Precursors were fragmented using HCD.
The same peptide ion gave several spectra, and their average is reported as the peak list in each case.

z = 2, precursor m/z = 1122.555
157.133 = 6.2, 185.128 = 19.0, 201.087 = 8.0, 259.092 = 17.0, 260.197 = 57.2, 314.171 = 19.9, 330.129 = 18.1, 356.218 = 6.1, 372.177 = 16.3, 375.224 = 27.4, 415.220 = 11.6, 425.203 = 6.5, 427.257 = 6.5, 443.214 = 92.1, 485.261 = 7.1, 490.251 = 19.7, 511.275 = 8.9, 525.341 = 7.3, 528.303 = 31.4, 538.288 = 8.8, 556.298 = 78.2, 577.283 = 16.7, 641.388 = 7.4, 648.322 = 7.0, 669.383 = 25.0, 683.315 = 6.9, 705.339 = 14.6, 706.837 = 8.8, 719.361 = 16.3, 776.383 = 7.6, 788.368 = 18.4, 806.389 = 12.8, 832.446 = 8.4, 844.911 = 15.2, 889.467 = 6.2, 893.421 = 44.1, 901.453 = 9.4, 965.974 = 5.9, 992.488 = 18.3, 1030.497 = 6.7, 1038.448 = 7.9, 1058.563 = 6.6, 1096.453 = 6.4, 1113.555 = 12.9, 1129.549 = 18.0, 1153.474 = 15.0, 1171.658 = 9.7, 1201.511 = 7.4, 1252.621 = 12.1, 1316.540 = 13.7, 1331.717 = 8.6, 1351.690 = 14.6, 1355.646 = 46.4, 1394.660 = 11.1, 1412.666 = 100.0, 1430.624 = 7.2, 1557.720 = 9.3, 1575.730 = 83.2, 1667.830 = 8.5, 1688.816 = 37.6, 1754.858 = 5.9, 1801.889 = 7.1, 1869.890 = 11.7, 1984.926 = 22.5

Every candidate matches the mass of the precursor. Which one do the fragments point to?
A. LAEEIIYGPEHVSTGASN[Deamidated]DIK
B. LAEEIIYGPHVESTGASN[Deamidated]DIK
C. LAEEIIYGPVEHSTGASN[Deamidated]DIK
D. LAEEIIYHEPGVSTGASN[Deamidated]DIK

A.

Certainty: very strong
Peak annotations:
m/z 260.197: y2
m/z 375.224: y3
m/z 490.251: y4
m/z 577.283: y5
m/z 648.322: y6
m/z 705.339: y7
m/z 806.389: y8
m/z 893.421: y9
m/z 992.488: y10
m/z 1129.549: y11
m/z 1355.646: y13
m/z 1412.666: y14
m/z 706.837: y14++
m/z 1575.730: y15
m/z 788.368: y15++
m/z 1688.816: y16
m/z 844.911: y16++
m/z 1801.889: y17
m/z 901.453: y17++
m/z 965.974: y18++
m/z 1030.497: y19++
m/z 185.128: b2
m/z 314.171: b3
m/z 443.214: b4
m/z 556.298: b5
m/z 669.383: b6
m/z 832.446: b7
m/z 889.467: b8
m/z 1252.621: b11
m/z 1351.690: b12
m/z 1667.830: b16
m/z 1754.858: b17
m/z 1869.890: b18
m/z 1984.926: b19
m/z 1394.660: y14-H2O
m/z 1557.720: y15-H2O
m/z 425.203: b4-H2O
m/z 538.288: b5-H2O
m/z 157.133: a2
m/z 415.220: a4
m/z 528.303: a5
m/z 641.388: a6
m/z 1113.555: prec-H2O++
m/z 201.087: AE internal
m/z 259.092: EE internal
m/z 330.129: AEE internal
m/z 356.218: EII internal
m/z 372.177: EEI internal
m/z 485.261: EEII internal